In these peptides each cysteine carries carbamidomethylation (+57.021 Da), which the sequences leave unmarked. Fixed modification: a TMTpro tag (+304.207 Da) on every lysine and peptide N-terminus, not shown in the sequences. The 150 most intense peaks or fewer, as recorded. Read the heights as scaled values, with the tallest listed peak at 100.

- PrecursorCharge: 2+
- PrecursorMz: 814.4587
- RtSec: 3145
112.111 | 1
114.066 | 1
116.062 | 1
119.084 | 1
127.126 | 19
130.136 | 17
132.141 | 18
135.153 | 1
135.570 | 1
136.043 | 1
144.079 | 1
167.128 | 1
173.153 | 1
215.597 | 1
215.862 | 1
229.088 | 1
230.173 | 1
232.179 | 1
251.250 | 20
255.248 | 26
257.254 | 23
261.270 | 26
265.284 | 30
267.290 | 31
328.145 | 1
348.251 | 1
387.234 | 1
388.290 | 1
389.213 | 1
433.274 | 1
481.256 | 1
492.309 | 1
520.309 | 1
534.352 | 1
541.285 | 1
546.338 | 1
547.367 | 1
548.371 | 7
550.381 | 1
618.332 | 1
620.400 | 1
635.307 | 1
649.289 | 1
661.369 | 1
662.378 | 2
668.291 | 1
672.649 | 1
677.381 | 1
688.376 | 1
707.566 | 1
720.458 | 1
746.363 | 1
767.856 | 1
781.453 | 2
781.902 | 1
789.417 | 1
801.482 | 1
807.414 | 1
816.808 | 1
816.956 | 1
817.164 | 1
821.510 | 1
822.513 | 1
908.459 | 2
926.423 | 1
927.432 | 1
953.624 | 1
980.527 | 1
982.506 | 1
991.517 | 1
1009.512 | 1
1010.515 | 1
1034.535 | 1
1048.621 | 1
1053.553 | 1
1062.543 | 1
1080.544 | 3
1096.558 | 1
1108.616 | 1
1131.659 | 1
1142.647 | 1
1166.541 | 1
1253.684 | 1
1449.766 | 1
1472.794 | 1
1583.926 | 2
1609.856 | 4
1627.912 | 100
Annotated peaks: reporter ion 127.126, reporter ion 130.136, reporter ion 132.141, reporter ion 135.153, a(1) 348.251, b(2) 433.274, a(3) 492.309, b(3) 520.309, y(2) 548.371, y(10)-NH3²⁺ 618.332, y(4) 720.458, b(6) 807.414, y(5) 821.510, y(5)+i 822.513, b(7) 908.459, b(8) 1009.512, b(8)+i 1010.515, b(9)-H2O 1062.543, b(9) 1080.544, y(8) 1108.616, precursor 1627.912
Rank 1: AGSASETTAPK (90%)
Modified residues: only the fixed ones; Formula: C57[13C]14H120N14[15N]4O24; Explained intensity: 47%; Bonds covered: 6 of 10; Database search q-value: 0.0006; Taxon: Cricetulus griseus; Measured neutral mass: 1626.903 Da; Residues the ladder does not order: A1-G2, A4-E6, P10-K11

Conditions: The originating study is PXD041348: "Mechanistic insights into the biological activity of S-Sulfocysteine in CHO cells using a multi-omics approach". The sample was sourced from Cricetulus griseus. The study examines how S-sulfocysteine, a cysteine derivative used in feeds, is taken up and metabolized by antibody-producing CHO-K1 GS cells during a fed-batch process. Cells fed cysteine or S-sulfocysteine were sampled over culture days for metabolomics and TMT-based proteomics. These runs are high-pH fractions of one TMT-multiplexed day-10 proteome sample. Experimental condition: run type: fraction series; strain: CHO-K1 GS; material: cells; extract: tryptic peptides, high pH reversed-phase fraction; fraction: fraction 3. The digestion used trypsin. MS used: timsTOF Pro.